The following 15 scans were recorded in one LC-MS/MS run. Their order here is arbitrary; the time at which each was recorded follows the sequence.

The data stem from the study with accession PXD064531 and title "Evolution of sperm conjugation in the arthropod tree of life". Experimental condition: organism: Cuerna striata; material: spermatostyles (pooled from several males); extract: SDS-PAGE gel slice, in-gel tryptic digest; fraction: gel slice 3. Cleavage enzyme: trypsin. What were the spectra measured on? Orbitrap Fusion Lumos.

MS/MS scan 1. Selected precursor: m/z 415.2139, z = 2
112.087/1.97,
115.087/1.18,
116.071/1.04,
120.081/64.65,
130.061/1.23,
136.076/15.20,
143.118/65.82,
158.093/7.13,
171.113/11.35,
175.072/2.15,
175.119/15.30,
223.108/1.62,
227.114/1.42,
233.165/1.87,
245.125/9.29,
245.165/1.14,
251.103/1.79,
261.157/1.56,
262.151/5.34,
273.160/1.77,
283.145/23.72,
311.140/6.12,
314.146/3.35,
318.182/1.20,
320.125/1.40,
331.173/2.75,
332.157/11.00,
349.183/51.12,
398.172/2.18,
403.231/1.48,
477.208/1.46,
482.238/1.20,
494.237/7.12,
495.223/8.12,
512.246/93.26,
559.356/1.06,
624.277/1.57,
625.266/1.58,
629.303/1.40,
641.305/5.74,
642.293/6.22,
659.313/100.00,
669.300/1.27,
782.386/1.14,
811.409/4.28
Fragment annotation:
112.09 → R-NH3 immonium
120.08 → F immonium
136.08 → Y immonium
143.12 → a2
158.09 → y1-NH3
171.11 → b2
175.07 → internal-SS
175.12 → y1
223.11 → internal-YS-CO
233.17 → internal-LF-CO
245.13 → y2-NH3
251.10 → internal-YS
261.16 → internal-LF
262.15 → y2
283.15 → internal-FY-CO
311.14 → internal-FY
318.18 → b3
331.17 → y3-H2O
332.16 → y3-NH3
349.18 → y3
398.17 → internal-FYS
494.24 → y4-H2O
495.22 → y4-NH3
512.25 → y4
641.31 → y5-H2O
642.29 → y5-NH3
659.31 → y5
Sequences that fit:
1. GLFYSSR	very strong
Elution time: 54.1 minutes

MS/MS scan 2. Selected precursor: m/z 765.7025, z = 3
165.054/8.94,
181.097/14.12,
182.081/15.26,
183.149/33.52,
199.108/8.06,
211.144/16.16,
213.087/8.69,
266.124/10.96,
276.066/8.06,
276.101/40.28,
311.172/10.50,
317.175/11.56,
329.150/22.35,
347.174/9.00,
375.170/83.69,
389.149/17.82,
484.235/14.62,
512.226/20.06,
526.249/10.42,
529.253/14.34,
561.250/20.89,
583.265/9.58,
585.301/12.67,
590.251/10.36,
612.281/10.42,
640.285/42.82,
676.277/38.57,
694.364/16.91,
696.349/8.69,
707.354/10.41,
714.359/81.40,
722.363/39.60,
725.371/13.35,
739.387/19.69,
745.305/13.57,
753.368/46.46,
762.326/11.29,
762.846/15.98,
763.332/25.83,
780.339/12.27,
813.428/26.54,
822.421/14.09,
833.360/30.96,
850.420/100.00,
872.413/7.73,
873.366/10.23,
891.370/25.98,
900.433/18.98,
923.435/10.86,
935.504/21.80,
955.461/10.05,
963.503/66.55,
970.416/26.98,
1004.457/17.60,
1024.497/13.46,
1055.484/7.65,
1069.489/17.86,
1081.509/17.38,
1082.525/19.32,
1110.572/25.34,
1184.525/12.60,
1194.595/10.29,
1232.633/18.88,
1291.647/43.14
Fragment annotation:
182.08 → y1
276.10 → b2
311.17 → b3-CH4SO
329.15 → y2
347.17 → a3
375.17 → b3
484.24 → y7^2
561.25 → b4
585.30 → internal-PIGGPY
612.28 → b5-CH4SO
676.28 → b5
707.35 → y5
745.31 → b6-H2O
891.37 → b7
1004.46 → b8
1024.50 → y8
1081.51 → y9
1194.60 → y10
1291.65 → y11
Sequences that fit:
1. M(+15.99)QVWDSQLPIGGPYHQIFY	very strong
Elution time: 104.8 minutes

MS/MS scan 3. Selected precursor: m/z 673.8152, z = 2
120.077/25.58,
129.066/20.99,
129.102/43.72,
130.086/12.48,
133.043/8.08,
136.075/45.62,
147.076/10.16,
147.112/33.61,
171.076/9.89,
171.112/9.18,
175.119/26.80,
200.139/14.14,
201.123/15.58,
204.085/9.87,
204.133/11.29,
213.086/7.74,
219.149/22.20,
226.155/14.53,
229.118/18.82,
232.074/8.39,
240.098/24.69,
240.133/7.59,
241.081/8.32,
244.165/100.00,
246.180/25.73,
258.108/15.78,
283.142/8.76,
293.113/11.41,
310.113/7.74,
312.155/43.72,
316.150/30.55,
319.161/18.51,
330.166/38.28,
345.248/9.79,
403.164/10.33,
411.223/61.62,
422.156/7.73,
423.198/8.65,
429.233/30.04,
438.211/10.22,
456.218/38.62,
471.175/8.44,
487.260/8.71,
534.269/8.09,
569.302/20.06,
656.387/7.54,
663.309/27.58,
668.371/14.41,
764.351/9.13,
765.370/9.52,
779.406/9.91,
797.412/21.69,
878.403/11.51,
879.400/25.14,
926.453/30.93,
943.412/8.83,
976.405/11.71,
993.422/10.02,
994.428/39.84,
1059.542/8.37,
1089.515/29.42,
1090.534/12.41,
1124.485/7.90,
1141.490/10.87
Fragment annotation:
129.10 → y1-H2O
130.09 → y1-NH3
136.08 → Y immonium
147.11 → y1
240.10 → b2-H2O
241.08 → b2-NH3
258.11 → b2
310.11 → internal-HGD
319.16 → y3
403.16 → b3-H2O
422.16 → internal-YEE
423.20 → internal-LHGD
438.21 → y4-H2O
456.22 → y4
569.30 → y5
668.37 → y6
779.41 → y7-H2O
797.41 → y7
926.45 → y8
1089.52 → y9
Sequences that fit:
1. EQYEEVLHGDK	very strong
Elution time: 44.7 minutes

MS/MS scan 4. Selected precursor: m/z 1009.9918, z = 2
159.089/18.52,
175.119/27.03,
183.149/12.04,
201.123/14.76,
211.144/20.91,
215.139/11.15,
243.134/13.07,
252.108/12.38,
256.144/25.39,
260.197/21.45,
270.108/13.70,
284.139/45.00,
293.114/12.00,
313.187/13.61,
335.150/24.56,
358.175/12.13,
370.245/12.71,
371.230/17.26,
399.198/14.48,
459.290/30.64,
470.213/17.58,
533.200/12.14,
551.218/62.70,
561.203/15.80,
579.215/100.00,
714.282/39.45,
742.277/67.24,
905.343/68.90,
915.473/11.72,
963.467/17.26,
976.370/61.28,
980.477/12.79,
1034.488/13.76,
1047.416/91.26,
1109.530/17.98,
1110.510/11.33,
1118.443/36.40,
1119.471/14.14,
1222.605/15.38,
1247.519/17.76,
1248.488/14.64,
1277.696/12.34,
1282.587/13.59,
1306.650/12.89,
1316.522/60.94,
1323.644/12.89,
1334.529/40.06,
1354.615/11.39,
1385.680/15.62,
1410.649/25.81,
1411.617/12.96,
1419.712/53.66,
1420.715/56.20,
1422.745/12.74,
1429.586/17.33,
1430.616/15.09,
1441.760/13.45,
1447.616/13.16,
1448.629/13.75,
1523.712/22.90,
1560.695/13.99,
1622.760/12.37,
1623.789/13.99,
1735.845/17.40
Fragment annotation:
201.12 → internal-SL
260.20 → y2
313.19 → internal-LAQ
370.25 → y3-H2O
371.23 → y3-NH3
459.29 → y4
551.22 → b10-NH3^2
561.20 → b5-H2O
579.22 → b5
714.28 → a6
742.28 → b6
905.34 → b7
976.37 → b8
1047.42 → b9
1118.44 → b10
1277.70 → y12
1316.52 → b12-H2O
1334.53 → b12
1422.75 → y13-H2O
1429.59 → b13-H2O
1447.62 → b13
1448.63 → b13 13C
1560.70 → b14
Sequences that fit:
1. (-17.03)-QDNTHYYAAAESLLAQIK	very strong
Elution time: 104.7 minutes

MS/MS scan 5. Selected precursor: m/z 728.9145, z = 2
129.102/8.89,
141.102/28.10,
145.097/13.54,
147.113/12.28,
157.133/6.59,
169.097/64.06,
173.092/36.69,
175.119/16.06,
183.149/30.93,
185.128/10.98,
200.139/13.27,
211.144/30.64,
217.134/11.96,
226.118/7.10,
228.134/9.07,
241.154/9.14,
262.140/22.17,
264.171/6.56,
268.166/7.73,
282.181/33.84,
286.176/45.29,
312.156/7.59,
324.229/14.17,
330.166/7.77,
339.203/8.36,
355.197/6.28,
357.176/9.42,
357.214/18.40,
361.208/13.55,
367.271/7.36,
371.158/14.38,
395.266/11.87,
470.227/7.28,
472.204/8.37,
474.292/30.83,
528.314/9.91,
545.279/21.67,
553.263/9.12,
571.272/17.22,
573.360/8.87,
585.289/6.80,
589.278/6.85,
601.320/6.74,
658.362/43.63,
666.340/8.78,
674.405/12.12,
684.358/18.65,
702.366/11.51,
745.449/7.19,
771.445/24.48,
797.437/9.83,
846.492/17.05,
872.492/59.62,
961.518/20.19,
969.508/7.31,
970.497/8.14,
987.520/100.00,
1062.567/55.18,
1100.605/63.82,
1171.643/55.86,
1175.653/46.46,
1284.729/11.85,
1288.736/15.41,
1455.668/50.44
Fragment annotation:
129.10 → y1-H2O
141.10 → a2
147.11 → y1
169.10 → b2
262.14 → y2
264.17 → b3-H2O
282.18 → b3
312.16 → internal-LTD-H2O
324.23 → internal-PIL
330.17 → internal-LTD
361.21 → y3
367.27 → a4
395.27 → b4
474.29 → y4
573.36 → y5
674.41 → y6
745.45 → y7
846.49 → y8
961.52 → y9
1062.57 → y10
1175.65 → y11
1288.74 → y12
Sequences that fit:
1. APILTDTATVLVDK	very strong
Probable second peptide in the scan: TALAIDTIINQQR/2 at m/z 728.91, with b2 173.09, y1 175.12, b3 286.18, b4 357.21, y4 545.28, y5 658.36, y6 771.45, y7 872.49, y8 987.52, y9 1100.61, y10 1171.64, y11 1284.73
Elution time: 80.7 minutes

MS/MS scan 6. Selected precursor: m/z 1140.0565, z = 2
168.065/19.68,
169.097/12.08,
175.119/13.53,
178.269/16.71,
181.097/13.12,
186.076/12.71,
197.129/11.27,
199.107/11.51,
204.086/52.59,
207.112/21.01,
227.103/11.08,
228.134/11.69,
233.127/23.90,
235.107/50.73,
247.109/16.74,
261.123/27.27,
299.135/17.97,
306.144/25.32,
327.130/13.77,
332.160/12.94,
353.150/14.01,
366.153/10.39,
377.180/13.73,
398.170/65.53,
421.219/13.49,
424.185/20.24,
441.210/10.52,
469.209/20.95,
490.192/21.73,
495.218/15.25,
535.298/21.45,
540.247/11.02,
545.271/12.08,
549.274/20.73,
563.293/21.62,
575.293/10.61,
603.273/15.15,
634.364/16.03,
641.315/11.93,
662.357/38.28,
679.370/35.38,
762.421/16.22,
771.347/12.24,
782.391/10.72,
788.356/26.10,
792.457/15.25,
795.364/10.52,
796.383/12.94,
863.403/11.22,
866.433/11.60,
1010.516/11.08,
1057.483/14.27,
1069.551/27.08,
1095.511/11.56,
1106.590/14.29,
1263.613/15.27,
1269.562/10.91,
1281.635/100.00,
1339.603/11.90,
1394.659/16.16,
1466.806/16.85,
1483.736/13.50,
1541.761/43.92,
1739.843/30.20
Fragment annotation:
207.11 → a2
235.11 → b2
306.14 → internal-YAA
327.13 → internal-PDN
377.18 → internal-QFT
398.17 → b3
441.21 → a4
469.21 → b4
490.19 → internal-YPDN
540.25 → b5
603.27 → internal-PDNYI
641.32 → y11^2
662.36 → y6-NH3
679.37 → y6
792.46 → y7
1069.55 → y9
1095.51 → b10
1263.61 → y11-H2O
1281.64 → y11
1541.76 → y13
1739.84 → y15
Sequences that fit:
1. AYYAAPTPYPDNYIGQFTVK	very strong
Elution time: 92.6 minutes

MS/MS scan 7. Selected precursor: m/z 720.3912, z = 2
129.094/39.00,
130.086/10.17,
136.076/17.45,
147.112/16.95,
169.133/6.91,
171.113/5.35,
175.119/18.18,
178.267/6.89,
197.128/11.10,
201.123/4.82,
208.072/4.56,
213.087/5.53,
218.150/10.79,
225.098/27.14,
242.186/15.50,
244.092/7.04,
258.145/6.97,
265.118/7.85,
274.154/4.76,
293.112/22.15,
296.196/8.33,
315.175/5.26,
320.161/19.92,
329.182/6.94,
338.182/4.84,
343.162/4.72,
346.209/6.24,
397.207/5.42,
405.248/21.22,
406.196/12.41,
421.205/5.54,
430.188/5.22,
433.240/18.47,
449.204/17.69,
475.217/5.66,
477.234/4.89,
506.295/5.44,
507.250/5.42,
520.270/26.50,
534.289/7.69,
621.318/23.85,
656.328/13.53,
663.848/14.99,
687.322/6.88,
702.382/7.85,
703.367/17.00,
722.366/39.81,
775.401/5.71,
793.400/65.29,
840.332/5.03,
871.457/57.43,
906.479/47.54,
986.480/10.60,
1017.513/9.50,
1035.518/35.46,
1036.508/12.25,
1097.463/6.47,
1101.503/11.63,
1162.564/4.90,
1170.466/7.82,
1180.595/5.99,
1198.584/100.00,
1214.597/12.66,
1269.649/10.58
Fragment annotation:
130.09 → y1-NH3
136.08 → Y immonium
147.11 → y1
201.12 → y2-NH3
218.15 → y2
242.19 → b2
265.12 → internal-YE-CO
293.11 → internal-YE
329.18 → y3-NH3
346.21 → y3
397.21 → y8^2
405.25 → b3
406.20 → internal-YEL
421.21 → internal-KYE
433.24 → y4
477.23 → internal-YELA
506.30 → a4
520.27 → y5
534.29 → b4
621.32 → y6
663.85 → y12^2
722.37 → y7
775.40 → y8-H2O
793.40 → y8
906.48 → y9
1017.51 → y10-H2O
1035.52 → y10
1180.60 → y11-H2O
1198.58 → y11
Sequences that fit:
1. IKYELATTSSQAK	very strong
Elution time: 42.3 minutes

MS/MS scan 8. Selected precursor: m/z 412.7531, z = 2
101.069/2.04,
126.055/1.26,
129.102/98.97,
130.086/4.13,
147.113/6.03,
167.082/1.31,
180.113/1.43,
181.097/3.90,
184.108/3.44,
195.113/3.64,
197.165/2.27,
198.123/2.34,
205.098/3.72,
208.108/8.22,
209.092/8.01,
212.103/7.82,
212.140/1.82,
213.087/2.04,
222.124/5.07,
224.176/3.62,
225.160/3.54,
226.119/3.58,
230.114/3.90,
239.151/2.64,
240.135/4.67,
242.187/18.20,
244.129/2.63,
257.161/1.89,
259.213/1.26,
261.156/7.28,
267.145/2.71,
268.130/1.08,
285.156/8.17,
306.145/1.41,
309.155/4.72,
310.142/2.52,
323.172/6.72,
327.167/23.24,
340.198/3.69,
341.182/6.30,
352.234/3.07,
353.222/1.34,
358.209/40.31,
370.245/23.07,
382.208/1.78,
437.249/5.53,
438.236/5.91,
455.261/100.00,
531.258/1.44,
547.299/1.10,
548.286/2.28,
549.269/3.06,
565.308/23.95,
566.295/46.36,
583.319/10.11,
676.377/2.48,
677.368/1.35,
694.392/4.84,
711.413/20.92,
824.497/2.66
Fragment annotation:
129.10 → y1-H2O
130.09 → y1-NH3
147.11 → y1
184.11 → internal-PN-CO
195.11 → internal-PP
198.12 → internal-QP-CO
212.10 → internal-PN
224.18 → b2-H2O
225.16 → b2-NH3
226.12 → internal-QP
242.19 → b2
244.13 → y2-NH3
257.16 → internal-KQ
261.16 → y2
309.16 → internal-PPN
323.17 → internal-QPP
340.20 → y3-H2O
341.18 → y3-NH3
352.23 → b3-H2O
353.22 → b3-NH3
358.21 → y3
370.25 → b3
437.25 → y4-H2O
438.24 → y4-NH3
455.26 → y4
566.30 → y5-NH3
583.32 → y5
694.39 → y6-NH3
711.41 → y6
824.50 → p
Sequences that fit:
1. LKQPPNK	very strong
Elution time: 18.0 minutes

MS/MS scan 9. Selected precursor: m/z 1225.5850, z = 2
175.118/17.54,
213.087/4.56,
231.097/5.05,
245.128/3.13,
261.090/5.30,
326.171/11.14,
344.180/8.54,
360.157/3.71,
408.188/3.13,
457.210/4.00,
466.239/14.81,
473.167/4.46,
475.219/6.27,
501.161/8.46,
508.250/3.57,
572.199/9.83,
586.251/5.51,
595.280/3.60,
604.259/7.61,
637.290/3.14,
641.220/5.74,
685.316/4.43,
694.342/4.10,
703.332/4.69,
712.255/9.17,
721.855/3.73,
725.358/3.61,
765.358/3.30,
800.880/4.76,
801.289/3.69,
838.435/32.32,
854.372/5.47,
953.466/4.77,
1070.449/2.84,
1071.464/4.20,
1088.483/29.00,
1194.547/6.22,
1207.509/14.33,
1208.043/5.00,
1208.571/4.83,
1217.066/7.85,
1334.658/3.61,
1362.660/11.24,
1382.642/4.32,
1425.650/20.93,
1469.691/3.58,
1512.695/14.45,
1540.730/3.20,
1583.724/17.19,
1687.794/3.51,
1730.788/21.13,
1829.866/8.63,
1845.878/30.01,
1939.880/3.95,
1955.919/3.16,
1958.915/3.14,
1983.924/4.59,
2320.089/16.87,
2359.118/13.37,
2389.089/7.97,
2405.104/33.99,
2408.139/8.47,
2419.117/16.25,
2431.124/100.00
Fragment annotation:
175.12 → y1
213.09 → b2-H2O
231.10 → b2
326.17 → b3-H2O
344.18 → b3
360.16 → internal-MEV
457.21 → b4-H2O
466.24 → y3
475.22 → b4
586.25 → b5-H2O
595.28 → y4
604.26 → b5
685.32 → b6-H2O
694.34 → y5
703.33 → b6
721.86 → y11^2
765.36 → y12^2
800.88 → y13^2
854.37 → y6
1071.46 → y8-NH3
1088.48 → y8
1217.07 → p-NH3^2
1362.66 → b12
1425.65 → y11-NH3
1512.70 → y12-NH3
1583.72 → y13-NH3
1730.79 → y14-NH3
1829.87 → y15-NH3
1958.92 → y16-NH3
Sequences that fit:
1. ETIMEVFASPTRPHC(+57.02)VEYQR	very strong
Elution time: 75.1 minutes

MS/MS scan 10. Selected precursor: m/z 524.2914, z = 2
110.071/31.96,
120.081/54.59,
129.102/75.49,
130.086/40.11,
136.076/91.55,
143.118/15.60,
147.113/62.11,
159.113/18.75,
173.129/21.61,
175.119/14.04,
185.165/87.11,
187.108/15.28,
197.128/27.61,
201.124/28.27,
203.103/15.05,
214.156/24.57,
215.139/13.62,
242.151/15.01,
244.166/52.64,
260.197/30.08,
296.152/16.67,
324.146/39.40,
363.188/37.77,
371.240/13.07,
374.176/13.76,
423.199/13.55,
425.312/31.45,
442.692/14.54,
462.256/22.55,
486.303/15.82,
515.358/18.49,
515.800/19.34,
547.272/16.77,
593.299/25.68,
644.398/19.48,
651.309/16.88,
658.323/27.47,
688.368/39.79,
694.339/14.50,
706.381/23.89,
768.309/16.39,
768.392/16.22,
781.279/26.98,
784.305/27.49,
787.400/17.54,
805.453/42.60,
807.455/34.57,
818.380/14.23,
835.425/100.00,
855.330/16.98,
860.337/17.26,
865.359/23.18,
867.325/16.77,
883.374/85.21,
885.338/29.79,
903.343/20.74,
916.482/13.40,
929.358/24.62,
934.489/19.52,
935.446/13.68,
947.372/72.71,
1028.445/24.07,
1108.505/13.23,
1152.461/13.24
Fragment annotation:
129.10 → y1-H2O
130.09 → y1-NH3
147.11 → y1
185.17 → a2
363.19 → y3
374.18 → internal-ELM
462.26 → y4
593.30 → y5
688.37 → y6-H2O
706.38 → y6
835.43 → y7
916.48 → y8-H2O
934.49 → y8
Sequences that fit:
1. LVELMVSEK	very strong
Elution time: 66.8 minutes

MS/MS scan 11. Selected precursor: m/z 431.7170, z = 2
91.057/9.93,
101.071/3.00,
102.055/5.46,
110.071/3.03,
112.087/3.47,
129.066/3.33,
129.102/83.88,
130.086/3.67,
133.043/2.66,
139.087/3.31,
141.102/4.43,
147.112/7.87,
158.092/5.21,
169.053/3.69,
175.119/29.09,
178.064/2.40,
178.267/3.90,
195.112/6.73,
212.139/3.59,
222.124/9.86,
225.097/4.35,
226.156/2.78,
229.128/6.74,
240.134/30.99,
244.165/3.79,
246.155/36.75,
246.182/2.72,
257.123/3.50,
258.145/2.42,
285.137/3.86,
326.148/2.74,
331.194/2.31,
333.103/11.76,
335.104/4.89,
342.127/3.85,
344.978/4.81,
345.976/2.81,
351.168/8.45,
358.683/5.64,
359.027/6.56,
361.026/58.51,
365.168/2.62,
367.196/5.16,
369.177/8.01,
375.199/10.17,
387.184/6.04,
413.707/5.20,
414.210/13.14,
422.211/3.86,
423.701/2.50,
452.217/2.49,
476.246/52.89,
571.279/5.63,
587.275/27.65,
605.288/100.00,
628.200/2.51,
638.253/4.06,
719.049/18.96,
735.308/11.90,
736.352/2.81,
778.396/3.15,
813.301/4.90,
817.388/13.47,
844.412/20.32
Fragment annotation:
102.06 → a1
112.09 → R-NH3 immonium
158.09 → y1-NH3
175.12 → y1
229.13 → y2-NH3
240.13 → b2-H2O
246.16 → y2
258.15 → b2
358.68 → y6-NH3^2
367.20 → y6^2
369.18 → b3-H2O
375.20 → y3
387.18 → b3
476.25 → y4
587.28 → y5-H2O
605.29 → y5
Sequences that fit:
1. EKETEAR	very strong
Elution time: 15.6 minutes

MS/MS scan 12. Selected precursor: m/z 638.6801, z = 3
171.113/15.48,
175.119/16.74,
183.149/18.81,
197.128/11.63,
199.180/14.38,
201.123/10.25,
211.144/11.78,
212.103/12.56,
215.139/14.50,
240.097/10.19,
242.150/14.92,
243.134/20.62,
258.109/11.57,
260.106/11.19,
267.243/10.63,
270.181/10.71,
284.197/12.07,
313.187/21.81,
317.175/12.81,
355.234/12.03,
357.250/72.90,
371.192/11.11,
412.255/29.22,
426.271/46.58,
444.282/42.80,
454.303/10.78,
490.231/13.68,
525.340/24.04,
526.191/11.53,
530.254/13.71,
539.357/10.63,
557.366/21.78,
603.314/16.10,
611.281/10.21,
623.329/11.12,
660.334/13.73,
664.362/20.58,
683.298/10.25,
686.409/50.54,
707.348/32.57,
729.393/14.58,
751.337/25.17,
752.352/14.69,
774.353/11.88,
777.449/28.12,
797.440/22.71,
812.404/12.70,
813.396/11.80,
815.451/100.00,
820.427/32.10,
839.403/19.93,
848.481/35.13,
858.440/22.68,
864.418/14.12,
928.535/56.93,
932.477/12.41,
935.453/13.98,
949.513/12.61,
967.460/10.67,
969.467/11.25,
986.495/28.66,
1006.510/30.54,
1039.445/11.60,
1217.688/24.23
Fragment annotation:
211.14 → b2-NH3
270.18 → y5-H2O^2
357.25 → y3
371.19 → internal-EQL
426.27 → y4-H2O
444.28 → y4
539.36 → y5-H2O
557.37 → y5
686.41 → y6
729.39 → b6
797.44 → y7-H2O
815.45 → y7
858.44 → b7
928.54 → y8
969.47 → b8-NH3
986.50 → b8
Sequences that fit:
1. VKLEMQEQLEELSPIK	very strong
Elution time: 87.6 minutes

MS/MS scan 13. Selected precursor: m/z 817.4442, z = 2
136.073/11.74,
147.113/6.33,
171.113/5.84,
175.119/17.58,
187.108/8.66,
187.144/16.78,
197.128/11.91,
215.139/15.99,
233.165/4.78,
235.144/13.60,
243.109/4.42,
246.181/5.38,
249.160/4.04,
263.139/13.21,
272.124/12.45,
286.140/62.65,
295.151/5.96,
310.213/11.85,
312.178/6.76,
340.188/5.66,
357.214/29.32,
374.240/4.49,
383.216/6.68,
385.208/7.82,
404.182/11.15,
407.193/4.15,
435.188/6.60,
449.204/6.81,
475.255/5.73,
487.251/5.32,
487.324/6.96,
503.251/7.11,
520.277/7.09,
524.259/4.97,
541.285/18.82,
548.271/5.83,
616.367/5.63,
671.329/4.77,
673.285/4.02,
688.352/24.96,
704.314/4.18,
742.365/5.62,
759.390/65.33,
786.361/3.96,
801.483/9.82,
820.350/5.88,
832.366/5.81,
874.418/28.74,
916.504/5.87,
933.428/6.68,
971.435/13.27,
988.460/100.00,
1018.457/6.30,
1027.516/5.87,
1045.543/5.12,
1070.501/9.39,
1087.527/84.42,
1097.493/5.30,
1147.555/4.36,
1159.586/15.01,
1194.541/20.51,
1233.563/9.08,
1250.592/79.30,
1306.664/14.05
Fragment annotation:
147.11 → y1
187.14 → a2
197.13 → b2-H2O
215.14 → b2
246.18 → y2
310.21 → b3-H2O
357.21 → y3-NH3
374.24 → y3
487.32 → y4
616.37 → y5
801.48 → y7
916.50 → y8
1045.54 → y9
1147.56 → b10
1159.59 → y10
1306.66 → y11
Sequences that fit:
1. ITIFNEDGKEIQVK	very strong
Probable second peptide in the scan: LGDVYVNDAFGTAHR/2 at m/z 817.90, with b2 171.11, y1 175.12, b3 286.14, y2 312.18, y3 383.22, b4 385.21, y5 541.29, b5 548.27, y6 688.35, y7 759.39, y8 874.42, y9 988.46, y10 1087.53, y11 1250.59
Elution time: 66.2 minutes

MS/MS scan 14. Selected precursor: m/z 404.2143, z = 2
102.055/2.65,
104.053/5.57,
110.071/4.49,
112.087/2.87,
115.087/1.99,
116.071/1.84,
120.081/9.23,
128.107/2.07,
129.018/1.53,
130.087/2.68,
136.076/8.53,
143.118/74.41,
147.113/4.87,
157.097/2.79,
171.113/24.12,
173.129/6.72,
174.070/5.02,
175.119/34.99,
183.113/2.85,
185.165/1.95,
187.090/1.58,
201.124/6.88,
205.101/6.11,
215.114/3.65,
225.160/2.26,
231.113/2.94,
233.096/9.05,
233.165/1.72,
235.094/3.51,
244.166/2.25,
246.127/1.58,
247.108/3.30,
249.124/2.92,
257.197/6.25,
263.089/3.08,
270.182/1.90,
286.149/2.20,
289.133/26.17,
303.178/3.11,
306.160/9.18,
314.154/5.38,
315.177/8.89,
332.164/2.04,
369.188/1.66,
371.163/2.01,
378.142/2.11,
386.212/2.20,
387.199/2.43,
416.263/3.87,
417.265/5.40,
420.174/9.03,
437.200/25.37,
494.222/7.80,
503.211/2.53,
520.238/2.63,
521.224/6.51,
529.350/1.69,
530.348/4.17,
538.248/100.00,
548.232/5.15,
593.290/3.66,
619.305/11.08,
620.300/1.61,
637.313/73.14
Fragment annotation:
104.05 → M immonium
112.09 → R-NH3 immonium
143.12 → a2
171.11 → b2
173.13 → internal-VT-CO
175.12 → y1
183.11 → internal-VT-H2O
201.12 → internal-VT
205.10 → internal-TM-CO
233.10 → internal-TM
235.09 → internal-MM-CO
263.09 → internal-MM
270.18 → b3
289.13 → y2-NH3
306.16 → y2
314.15 → internal-VTM-H2O
332.16 → internal-VTM
420.17 → y3-NH3
437.20 → y3
520.24 → y4-H2O
521.22 → y4-NH3
538.25 → y4
619.31 → y5-H2O
637.31 → y5
Sequences that fit:
1. GLVTMMR	very strong
Elution time: 57.7 minutes

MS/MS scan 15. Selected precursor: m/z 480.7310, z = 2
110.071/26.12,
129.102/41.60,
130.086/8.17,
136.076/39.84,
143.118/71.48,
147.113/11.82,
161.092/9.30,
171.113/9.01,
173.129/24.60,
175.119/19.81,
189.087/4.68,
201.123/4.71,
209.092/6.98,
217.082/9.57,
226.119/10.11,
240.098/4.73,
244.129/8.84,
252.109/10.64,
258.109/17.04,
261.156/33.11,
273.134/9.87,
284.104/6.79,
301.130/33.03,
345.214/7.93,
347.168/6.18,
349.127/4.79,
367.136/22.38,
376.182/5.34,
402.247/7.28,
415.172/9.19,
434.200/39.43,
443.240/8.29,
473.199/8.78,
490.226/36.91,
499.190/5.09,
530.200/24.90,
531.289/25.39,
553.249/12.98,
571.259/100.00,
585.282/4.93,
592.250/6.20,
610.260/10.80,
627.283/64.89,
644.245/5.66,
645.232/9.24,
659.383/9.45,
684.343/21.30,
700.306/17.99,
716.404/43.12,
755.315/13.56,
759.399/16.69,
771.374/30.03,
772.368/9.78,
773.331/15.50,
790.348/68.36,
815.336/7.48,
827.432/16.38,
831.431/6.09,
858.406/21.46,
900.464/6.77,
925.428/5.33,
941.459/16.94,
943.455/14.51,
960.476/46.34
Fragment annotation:
110.07 → H immonium
129.10 → y1-H2O
130.09 → y1-NH3
136.08 → Y immonium
143.12 → a2
147.11 → y1
171.11 → b2
244.13 → y2-NH3
261.16 → y2
367.14 → internal-HND
376.18 → y3
415.17 → internal-YHN
473.20 → y4-NH3
490.23 → y4
530.20 → internal-YHND
585.28 → b5
610.26 → y5-NH3
627.28 → y5
700.31 → b6
790.35 → y6
Sequences that fit:
1. GIYHNDNK	very strong
Probable second peptide in the scan: TSSIHSGDR/2 at m/z 480.23, with y1 175.12, b2 189.09, y3 347.17, y4 434.20, y5 571.26, y6 684.34, y7 771.37, y8 858.41
Elution time: 19.9 minutes